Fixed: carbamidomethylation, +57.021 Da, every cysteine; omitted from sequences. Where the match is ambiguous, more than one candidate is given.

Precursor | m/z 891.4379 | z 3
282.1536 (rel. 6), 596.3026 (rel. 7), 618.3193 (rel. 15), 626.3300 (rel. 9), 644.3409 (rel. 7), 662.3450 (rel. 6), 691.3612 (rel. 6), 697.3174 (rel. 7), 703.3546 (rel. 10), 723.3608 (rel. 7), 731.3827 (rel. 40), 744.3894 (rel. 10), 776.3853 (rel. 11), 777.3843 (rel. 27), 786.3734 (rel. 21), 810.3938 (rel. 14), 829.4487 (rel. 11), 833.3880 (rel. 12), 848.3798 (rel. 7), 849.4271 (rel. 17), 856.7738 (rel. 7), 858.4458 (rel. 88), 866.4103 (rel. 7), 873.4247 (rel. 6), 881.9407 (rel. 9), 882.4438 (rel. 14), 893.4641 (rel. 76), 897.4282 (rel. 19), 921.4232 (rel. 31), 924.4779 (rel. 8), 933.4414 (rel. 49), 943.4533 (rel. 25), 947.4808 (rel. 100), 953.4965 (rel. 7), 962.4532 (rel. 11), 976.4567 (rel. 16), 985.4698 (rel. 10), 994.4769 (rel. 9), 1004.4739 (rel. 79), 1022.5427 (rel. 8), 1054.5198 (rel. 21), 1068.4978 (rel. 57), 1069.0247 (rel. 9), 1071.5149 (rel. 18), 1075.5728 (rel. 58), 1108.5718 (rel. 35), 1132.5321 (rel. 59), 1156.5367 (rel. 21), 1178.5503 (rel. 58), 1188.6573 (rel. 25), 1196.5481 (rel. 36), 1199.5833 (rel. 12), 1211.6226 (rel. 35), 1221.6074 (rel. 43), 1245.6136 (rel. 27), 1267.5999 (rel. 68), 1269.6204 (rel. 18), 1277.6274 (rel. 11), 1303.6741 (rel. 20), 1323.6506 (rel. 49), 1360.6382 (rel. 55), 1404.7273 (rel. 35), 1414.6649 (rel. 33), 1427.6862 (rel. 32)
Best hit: KGLVDMSPDQQLDIQAFCHQVSR
Probability: 0.99
Modifications: only the fixed ones
Elemental formula: C113H182N34O37S2
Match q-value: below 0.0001
Observed mass: 2671.292 Da
Peak assignments:
282.1536 (rel. 6) (unassigned), 596.3026 (rel. 7) (unassigned), 618.3193 (rel. 15) (unassigned), 626.3300 (rel. 9) (y5), 644.3409 (rel. 7) (b6), 662.3450 (rel. 6) (unassigned), 691.3612 (rel. 6) (unassigned), 697.3174 (rel. 7) (internal PDQQLD), 703.3546 (rel. 10) (unassigned), 723.3608 (rel. 7) (unassigned), 731.3827 (rel. 40) (b7), 744.3894 (rel. 10) (unassigned), 776.3853 (rel. 11) (unassigned), 777.3843 (rel. 27) (unassigned), 786.3734 (rel. 21) (y6), 810.3938 (rel. 14) (unassigned), 829.4487 (rel. 11) (unassigned), 833.3880 (rel. 12) (unassigned), 848.3798 (rel. 7) (unassigned), 849.4271 (rel. 17) (unassigned), 856.7738 (rel. 7) (unassigned), 858.4458 (rel. 88) (unassigned), 866.4103 (rel. 7) (unassigned), 873.4247 (rel. 6) (unassigned), 881.9407 (rel. 9) (unassigned), 882.4438 (rel. 14) (unassigned), 893.4641 (rel. 76) (unassigned), 897.4282 (rel. 19) (unassigned), 921.4232 (rel. 31) (unassigned), 924.4779 (rel. 8) (unassigned), 933.4414 (rel. 49) (y7), 943.4533 (rel. 25) (b9), 947.4808 (rel. 100) (unassigned), 953.4965 (rel. 7) (unassigned), 962.4532 (rel. 11) (y16-H2O 2+), 976.4567 (rel. 16) (unassigned), 985.4698 (rel. 10) (unassigned), 994.4769 (rel. 9) (unassigned), 1004.4739 (rel. 79) (y8), 1022.5427 (rel. 8) (unassigned), 1054.5198 (rel. 21) (unassigned), 1068.4978 (rel. 57) (unassigned), 1069.0247 (rel. 9) (unassigned), 1071.5149 (rel. 18) (b10), 1075.5728 (rel. 58) (unassigned), 1108.5718 (rel. 35) (unassigned), 1132.5321 (rel. 59) (y9), 1156.5367 (rel. 21) (b20 2+), 1178.5503 (rel. 58) (y20-H2O 2+), 1188.6573 (rel. 25) (unassigned), 1196.5481 (rel. 36) (unassigned), 1199.5833 (rel. 12) (b11), 1211.6226 (rel. 35) (unassigned), 1221.6074 (rel. 43) (unassigned), 1245.6136 (rel. 27) (y10), 1267.5999 (rel. 68) (unassigned), 1269.6204 (rel. 18) (unassigned), 1277.6274 (rel. 11) (unassigned), 1303.6741 (rel. 20) (unassigned), 1323.6506 (rel. 49) (unassigned), 1360.6382 (rel. 55) (y11), 1404.7273 (rel. 35) (unassigned), 1414.6649 (rel. 33) (unassigned), 1427.6862 (rel. 32) (b13)
Probable second peptide in the scan: DLM[Oxidation]TDLKSEISGDLAR, charge 2, m/z 890.45; its peaks: y6 618.3193, y9 947.4808, y10 1075.5728, y11 1188.6573, y13 1404.7273

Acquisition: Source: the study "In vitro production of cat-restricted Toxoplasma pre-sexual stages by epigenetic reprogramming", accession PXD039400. The study covers Homo sapiens and Toxoplasma gondii RH. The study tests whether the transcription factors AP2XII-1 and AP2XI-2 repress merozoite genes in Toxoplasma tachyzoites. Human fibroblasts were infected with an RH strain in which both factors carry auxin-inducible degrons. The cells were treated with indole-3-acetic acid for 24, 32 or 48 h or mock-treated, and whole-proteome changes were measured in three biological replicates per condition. Recorded for this sample: strain: RH AP2XII-1 mAID / AP2XI-2 mAID; material: infected human foreskin fibroblast cells; genotype: AP2XII-1 and AP2XI-2 conditional double knockdown (auxin-inducible degron); treatment: indole-3-acetic acid (AP2 depletion); time: 48 h; medium: DMEM with 10% fetal bovine serum. The protease used was trypsin. Tandem mass spectra were obtained on Q Exactive HF.